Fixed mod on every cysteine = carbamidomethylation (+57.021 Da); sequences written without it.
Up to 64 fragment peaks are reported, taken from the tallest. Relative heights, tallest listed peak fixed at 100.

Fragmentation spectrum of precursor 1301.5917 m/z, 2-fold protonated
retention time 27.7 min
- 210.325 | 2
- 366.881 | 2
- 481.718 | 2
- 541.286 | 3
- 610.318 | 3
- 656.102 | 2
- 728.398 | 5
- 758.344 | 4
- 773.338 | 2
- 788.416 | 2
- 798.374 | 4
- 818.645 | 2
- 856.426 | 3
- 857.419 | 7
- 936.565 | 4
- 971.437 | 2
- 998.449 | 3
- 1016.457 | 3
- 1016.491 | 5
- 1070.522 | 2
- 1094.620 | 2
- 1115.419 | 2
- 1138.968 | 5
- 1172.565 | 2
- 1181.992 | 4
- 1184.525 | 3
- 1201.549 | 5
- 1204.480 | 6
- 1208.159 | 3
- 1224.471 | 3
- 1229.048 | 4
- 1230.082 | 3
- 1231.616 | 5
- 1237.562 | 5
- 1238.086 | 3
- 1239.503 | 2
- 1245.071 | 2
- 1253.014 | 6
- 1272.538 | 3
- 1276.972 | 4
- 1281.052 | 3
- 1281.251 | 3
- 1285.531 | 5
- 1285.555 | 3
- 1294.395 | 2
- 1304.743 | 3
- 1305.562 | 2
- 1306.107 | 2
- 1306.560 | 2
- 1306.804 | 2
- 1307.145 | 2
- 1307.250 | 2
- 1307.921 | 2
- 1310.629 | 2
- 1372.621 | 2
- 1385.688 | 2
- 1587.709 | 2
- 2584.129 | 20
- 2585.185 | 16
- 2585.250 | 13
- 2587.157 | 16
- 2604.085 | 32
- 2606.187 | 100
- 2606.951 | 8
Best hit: NSPANTSTKDLENCVDVSEHQEK
ID confidence: 90%
Molecular formula: C104H168N32O44S | Intensity explained: 5% | Bond coverage: 6 of 22 | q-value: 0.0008 | From protein: Thiol-activated cytolysin (D1632_04110, A0A3M7LGC3) | Observed mass: 2601.169 Da | Residues whose order the peaks leave open: N1-T8, K9-D10, L11-N13, V17-K23
Ion assignments: y7 at 856.43 | y8 +D at 971.44 | y9 +V at 1070.52 | b8 at 773.34 | b10 +KD at 1016.46 | b13 +LEN at 1372.62 | b10-H2O at 998.45

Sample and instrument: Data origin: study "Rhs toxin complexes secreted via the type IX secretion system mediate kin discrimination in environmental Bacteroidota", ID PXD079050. Sample from Chryseobacterium nematophagum. Sample details: material: culture supernatant (secreted proteins); time: overnight culture; extract: TCA precipitation. Proteins were subjected to digestion with trypsin. Recorded on timsTOF HT.